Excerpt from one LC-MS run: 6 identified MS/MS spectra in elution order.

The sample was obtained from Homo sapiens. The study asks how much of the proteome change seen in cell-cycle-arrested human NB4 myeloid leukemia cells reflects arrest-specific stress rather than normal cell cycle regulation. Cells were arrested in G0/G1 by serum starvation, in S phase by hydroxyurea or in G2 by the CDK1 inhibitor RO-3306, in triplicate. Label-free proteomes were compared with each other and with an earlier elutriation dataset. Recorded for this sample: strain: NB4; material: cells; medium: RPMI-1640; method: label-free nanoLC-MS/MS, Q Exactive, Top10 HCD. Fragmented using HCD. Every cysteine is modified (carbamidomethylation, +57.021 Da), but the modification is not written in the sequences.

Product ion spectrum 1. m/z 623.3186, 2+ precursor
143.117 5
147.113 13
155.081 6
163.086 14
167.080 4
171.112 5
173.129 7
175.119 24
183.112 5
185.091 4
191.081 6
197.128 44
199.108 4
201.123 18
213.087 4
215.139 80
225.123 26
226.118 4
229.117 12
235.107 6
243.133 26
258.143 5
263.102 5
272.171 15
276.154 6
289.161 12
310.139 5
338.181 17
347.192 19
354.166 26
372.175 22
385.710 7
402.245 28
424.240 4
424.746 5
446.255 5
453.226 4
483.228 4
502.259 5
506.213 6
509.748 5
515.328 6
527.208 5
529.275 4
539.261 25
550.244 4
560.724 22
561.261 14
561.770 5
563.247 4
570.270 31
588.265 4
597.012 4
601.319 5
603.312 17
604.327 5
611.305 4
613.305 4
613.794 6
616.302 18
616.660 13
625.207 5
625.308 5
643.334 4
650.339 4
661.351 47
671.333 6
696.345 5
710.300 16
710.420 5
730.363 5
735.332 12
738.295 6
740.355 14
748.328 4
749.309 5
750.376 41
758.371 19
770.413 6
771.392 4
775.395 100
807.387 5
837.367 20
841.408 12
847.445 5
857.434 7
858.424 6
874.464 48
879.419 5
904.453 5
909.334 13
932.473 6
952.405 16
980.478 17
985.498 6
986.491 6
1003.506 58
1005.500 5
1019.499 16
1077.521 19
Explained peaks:
ion	m/z
y1	147.113
y2	276.154
y3	347.192
y4	446.255
y6	604.327
y7	661.351
y8	775.395
y9	874.464
y10	1003.506
y10++	502.259
b2	243.133
b3	372.175
y2-H2O	258.143
y7-H2O	643.334
y8-NH3	758.371
y9-NH3	857.434
y10-H2O	985.498
y10-NH3	986.491
b2-H2O	225.123
b3-H2O	354.166
b4-H2O	453.226
a2	215.139
internal VA-CO	143.117
internal VA	171.112
internal TV-CO	173.129
internal TV-H2O	183.112
internal TV	201.123
internal Q[Deamidated]V	229.117
What it could be:
1. EIQ[Deamidated]VNGGTVAEK 99%
Modifications: deamidation on Q3
Protein match: Large ribosomal subunit protein uL3 (RPL3, P39023)
Residues: 182-193
Precursor neutral mass: 1244.623 Da
Residues whose order the peaks leave open: E1-I2, G7-T8

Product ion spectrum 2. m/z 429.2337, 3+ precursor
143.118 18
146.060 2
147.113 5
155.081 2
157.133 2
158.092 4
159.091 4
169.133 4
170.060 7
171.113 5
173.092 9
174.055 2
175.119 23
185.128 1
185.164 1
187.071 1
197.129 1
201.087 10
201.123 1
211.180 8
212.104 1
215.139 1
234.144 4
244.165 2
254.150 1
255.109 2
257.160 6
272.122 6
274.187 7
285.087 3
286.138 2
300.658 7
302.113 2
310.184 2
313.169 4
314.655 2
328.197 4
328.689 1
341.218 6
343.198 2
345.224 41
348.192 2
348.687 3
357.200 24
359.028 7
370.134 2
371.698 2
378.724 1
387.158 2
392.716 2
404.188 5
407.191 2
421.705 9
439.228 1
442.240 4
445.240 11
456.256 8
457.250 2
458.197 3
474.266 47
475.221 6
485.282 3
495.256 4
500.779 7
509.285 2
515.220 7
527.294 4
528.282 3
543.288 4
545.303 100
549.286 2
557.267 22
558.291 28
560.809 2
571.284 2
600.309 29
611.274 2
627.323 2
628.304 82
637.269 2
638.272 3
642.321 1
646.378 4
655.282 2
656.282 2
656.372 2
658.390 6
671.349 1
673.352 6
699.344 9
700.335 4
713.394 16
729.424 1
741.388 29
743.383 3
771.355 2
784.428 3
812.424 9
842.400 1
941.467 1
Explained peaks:
ion	m/z
y1	175.119
y2	274.187
y3	345.224
y4	474.266
y5	545.303
y6	658.390
y7	729.424
y9++	500.779
y10++	558.291
b2	171.113
b3	286.138
b4	442.240
b5	557.267
b6	628.304
b6++	314.655
b7	741.388
b8	812.424
b9	941.467
y1-NH3	158.092
y2-NH3	257.160
y3-NH3	328.197
y4-H2O	456.256
y5-NH3	528.282
y10-H2O++	549.286
b6-NH3	611.274
a2	143.118
a6	600.309
a7	713.394
a8	784.428
internal AI-CO	157.133
internal AQ[Deamidated]-CO	173.092
internal AI	185.128
internal DA	187.071
internal AQ[Deamidated]	201.087
internal AQ[Deamidated]A	272.122
internal DRDA	458.197
What it could be:
1. GIDRDAIAQ[Deamidated]AVR 99%
Modifications: deamidation on Q9
Protein match: Transketolase (TKT, P29401)
Residues: 606-617
Precursor neutral mass: 1284.679 Da
Residues whose order the peaks leave open: G1-I2

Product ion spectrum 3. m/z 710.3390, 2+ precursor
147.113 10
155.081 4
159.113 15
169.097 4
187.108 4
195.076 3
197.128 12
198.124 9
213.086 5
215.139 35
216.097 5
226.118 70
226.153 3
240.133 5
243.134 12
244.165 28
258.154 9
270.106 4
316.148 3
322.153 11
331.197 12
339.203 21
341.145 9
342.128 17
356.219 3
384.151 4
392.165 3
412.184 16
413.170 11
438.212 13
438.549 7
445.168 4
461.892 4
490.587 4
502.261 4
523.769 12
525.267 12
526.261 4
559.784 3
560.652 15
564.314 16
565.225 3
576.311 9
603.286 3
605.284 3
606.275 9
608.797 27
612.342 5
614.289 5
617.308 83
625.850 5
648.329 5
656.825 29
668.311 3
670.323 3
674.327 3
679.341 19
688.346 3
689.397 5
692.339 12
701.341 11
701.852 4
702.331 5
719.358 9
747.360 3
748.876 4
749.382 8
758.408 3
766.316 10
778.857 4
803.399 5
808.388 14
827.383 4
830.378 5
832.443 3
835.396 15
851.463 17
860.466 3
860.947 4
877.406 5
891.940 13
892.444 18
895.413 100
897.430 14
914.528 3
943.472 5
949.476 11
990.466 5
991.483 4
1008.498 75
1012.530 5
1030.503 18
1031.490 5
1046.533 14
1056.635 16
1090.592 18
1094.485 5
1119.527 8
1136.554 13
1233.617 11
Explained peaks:
ion	m/z
y1	147.113
y2	244.165
y3	331.197
y6	679.341
y7	808.388
y8	895.413
y9	1008.498
y10	1136.554
y11	1233.617
y11++	617.308
b4	412.184
b5	525.267
y2-H2O	226.153
y8-H2O	877.406
y9-NH3	991.483
y10-NH3	1119.527
y10-H2O++	559.784
y11-NH3++	608.797
p-H2O++	701.341
internal PQI	339.203
internal DPQ	341.145
What it could be:
1. ADPQISESNFSPK 99%
Modifications: none
Protein match: ADP-ribose pyrophosphatase, mitochondrial (NUDT9, Q9BW91)
Residues: 111-123
Precursor neutral mass: 1418.663 Da
Residues whose order the peaks leave open: A1-D2, S8-F10

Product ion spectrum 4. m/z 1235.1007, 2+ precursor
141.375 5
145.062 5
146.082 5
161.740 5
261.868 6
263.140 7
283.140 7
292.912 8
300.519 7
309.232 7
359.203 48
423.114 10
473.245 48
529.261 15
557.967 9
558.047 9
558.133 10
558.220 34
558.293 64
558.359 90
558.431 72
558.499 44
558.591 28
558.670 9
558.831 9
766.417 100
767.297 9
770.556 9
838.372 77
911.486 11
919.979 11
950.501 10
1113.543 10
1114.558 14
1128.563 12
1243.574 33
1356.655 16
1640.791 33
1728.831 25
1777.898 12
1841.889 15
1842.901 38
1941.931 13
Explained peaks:
ion	m/z
y3	359.203
y4	473.245
y7	766.417
y11	1243.574
y12	1356.655
y15	1640.791
y17	1841.889
b5	529.261
b11	1113.543
y9-CH4SO	950.501
What it could be:
1. VDQSVVNSGNLLNDM[Oxidation]TPPVNPSR 90%
Modifications: oxidation on M15
Protein match: Calnexin (CANX, P27824)
Residues: 252-274
Precursor neutral mass: 2468.187 Da
Residues whose order the peaks leave open: V1-V5, N7-S8, G9-L11, N13-T16, P17-V19, P21-R23

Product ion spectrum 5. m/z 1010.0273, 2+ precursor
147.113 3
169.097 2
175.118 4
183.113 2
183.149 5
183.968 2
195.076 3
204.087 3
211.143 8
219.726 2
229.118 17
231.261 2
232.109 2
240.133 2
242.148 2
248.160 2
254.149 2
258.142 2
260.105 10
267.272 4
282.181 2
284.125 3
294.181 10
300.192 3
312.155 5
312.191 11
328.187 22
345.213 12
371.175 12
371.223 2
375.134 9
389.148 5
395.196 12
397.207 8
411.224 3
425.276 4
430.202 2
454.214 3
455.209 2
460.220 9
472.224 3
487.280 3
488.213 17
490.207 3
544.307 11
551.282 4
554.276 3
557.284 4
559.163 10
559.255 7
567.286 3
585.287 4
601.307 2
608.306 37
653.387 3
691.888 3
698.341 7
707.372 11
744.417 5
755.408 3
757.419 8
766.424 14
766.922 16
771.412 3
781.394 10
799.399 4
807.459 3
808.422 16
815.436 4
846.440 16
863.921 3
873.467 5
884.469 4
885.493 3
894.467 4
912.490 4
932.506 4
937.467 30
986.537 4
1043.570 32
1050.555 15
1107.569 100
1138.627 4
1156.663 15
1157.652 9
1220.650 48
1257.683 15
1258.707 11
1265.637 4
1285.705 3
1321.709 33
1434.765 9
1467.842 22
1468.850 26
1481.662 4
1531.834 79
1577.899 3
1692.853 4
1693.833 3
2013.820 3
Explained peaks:
ion	m/z
y1	147.113
y2	248.160
y3	395.196
y5	551.282
y6	608.306
y7	707.372
y8	808.422
y9	937.467
y10	1050.555
y11	1107.569
y12	1220.650
y13	1321.709
y14	1434.765
y15	1531.834
y15++	766.424
y16++	846.440
b2	229.118
b3	328.187
b4	488.213
b6	698.341
b7	799.399
b8	912.490
y6-CH4SO	544.307
y9-CH4SO	873.467
y11-CH4SO	1043.570
y12-CH4SO	1156.663
y15-CH4SO	1467.842
y15-H2O++	757.419
b7-H2O	781.394
b8-H2O	894.467
a3	300.192
a4	460.220
internal PL-CO	183.149
internal PL	211.143
internal VC-CO	232.109
internal TVG-H2O	240.133
internal TVG	258.142
internal VC	260.105
internal PLT-H2O	294.181
internal PLT	312.191
internal CPL	371.175
internal DVC	375.134
internal PLTL	425.276
internal CPLT	472.224
y15++ M+1	766.922
y15-CH4SO M+1	1468.850
What it could be:
1. LDVCPLTLGIETVGGVM[Oxidation]TK 99%
Modifications: oxidation on M17
Protein match: Endoplasmic reticulum chaperone BiP (HSPA5, P11021)
Residues: 417-435
Precursor neutral mass: 2018.040 Da
Residues whose order the peaks leave open: L1-D2, G15-V16

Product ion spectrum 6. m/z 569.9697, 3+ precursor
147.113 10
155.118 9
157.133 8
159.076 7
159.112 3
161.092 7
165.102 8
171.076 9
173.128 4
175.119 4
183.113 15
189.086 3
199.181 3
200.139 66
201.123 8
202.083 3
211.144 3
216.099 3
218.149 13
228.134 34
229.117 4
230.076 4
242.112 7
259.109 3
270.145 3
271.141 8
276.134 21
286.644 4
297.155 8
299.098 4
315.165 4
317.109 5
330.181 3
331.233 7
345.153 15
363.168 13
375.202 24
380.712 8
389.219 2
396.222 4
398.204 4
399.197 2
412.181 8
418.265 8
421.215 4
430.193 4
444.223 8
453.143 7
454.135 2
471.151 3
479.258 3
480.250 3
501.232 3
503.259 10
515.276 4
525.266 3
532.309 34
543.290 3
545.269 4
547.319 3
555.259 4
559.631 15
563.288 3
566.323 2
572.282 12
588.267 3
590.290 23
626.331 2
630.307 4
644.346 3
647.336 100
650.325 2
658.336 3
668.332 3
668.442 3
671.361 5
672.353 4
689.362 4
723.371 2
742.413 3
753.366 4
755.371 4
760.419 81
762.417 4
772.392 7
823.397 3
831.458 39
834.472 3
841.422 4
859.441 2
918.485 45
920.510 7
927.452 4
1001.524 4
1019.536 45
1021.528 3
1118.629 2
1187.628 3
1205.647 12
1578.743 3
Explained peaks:
ion	m/z
y1	147.113
y2	218.149
y3	331.233
y4	418.265
y5	532.309
y6	647.336
y7	760.419
y7++	380.712
y8	831.458
y9	918.485
y10	1019.536
y12	1205.647
b2	228.134
b3	375.202
b4	503.259
b5	590.290
b6	689.362
y2-NH3	201.123
y5-NH3	515.276
y6-NH3	630.307
y6-H2O++	315.165
y7-H2O	742.413
y10-H2O	1001.524
y12-H2O	1187.628
y13-H2O++	658.336
b5-H2O	572.282
b7-H2O	772.392
a2	200.139
internal SA	159.076
internal TS-CO	161.092
internal TS-H2O	171.076
internal TS	189.086
internal NS	202.083
internal QS	216.099
internal LD	229.117
internal DN	230.076
internal FQ	276.134
internal DNS-H2O	299.098
internal DNS	317.109
internal FQS-H2O	345.153
internal FQS	363.168
internal LFQ	389.219
internal LDNS	430.193
What it could be:
1. NLFQSVTSALDNSLAK 99%
Modifications: none
Protein match: 2-oxoisovalerate dehydrogenase subunit beta, mitochondrial (BCKDHB, P21953)
Residues: 72-87
Precursor neutral mass: 1706.887 Da
Residues whose order the peaks leave open: N1-L2